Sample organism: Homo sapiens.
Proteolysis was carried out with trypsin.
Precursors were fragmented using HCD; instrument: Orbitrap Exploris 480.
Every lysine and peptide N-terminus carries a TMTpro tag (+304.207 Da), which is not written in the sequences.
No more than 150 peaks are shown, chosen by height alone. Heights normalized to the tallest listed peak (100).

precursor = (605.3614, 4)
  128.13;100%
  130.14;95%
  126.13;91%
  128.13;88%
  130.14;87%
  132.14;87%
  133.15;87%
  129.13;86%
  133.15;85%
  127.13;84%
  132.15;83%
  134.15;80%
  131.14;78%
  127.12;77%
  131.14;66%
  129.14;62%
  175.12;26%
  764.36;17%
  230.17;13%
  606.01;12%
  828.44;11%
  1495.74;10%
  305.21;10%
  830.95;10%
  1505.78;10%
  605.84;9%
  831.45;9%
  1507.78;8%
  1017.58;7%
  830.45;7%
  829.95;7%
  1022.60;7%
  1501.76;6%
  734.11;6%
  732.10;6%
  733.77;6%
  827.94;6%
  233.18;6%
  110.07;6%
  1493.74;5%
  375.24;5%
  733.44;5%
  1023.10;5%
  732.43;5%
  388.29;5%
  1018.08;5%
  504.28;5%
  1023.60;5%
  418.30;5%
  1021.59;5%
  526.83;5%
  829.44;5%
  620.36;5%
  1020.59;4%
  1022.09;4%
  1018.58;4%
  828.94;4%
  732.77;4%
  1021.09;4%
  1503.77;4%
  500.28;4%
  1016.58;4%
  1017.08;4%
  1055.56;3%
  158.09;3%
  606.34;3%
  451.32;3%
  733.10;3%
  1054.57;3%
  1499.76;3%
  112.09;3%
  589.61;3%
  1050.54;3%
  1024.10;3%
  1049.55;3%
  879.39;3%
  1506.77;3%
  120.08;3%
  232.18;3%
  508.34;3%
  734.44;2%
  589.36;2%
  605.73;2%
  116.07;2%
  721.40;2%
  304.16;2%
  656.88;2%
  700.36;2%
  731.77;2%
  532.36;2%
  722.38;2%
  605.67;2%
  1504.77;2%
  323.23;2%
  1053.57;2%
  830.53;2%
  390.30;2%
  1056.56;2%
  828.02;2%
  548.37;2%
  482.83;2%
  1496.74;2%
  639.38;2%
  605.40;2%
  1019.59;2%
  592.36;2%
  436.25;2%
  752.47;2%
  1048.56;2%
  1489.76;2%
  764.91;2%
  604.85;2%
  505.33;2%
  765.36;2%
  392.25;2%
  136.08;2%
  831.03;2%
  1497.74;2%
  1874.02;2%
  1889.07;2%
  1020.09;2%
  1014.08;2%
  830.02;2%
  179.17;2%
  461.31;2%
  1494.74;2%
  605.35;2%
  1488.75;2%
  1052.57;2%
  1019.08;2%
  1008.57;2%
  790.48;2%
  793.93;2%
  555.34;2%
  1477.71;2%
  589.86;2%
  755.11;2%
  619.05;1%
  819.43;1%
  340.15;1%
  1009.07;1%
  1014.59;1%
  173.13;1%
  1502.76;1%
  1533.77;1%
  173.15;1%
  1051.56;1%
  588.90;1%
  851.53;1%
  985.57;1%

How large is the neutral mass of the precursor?
The value is 2417.416 Da, the product of (m/z − 1.00728) and 4.

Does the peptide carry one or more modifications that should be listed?
Yes, it has oxidation on M11.

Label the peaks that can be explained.
y1 +R = 175.12; y2 +E = 304.16; y6 = 764.36; b1 +L = 418.30; b2 +S = 505.33; b3 +D = 620.36; b4 2+ +K = 526.83; b5 2+ +G = 555.34; b9 3+ = 619.05; y1-NH3 = 158.09; y4-CH4SO = 500.28; y6-CH4SO = 700.36; a1 = 390.30; precursor-CH4SO 4+ = 589.36; internal DKG = 605.35; immonium R-NH3 = 112.09; tag ion = 305.21; tag reporter = 126.13; tag reporter = 127.12; tag reporter = 127.13; tag reporter = 128.13; tag reporter = 128.13; tag reporter = 129.13; tag reporter = 129.14; tag reporter = 130.14; tag reporter = 130.14; tag reporter = 131.14; tag reporter = 131.14; tag reporter = 132.14; tag reporter = 132.15; tag reporter = 133.15; tag reporter = 133.15; tag reporter = 134.15; precursor-CH4SO 4+ iso1 = 589.61; precursor-CH4SO 4+ iso2 = 589.86; y6 iso1 = 765.36

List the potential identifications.
LSDKGLKAELM(+15.99)ER, near certain